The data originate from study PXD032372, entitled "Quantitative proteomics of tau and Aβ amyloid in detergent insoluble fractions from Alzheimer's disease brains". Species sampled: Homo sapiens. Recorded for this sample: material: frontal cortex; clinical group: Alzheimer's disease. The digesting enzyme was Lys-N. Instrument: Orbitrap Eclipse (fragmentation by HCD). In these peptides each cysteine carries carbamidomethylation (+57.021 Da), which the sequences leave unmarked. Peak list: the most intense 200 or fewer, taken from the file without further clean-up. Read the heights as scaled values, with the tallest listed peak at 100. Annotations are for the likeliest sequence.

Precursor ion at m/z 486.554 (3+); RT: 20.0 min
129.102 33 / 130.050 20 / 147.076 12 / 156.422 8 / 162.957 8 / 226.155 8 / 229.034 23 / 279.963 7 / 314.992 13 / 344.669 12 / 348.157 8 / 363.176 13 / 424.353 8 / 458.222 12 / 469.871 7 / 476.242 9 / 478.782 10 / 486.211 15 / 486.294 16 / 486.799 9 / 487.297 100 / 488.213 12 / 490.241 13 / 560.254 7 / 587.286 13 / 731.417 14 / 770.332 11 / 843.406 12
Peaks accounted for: 147.08 y1 +Q, 770.33 y7, 226.16 b2 +KP, 488.21 b4 +N(+0.98)M(+15.99), 587.29 b5 +V, 344.67 b6 2+ +T, 490.24 b9 2+ +PGH, 130.05 y1-NH3, 348.16 internal M(+15.99)VT, 363.18 internal PGHA
Sequence: KPN(+0.98)M(+15.99)VTPGHACTQ, very strong
Chemical formula: C59H96N18O21S2 | Calculated mass: 1456.6439 Da | Bonds covered: 6 of 12 | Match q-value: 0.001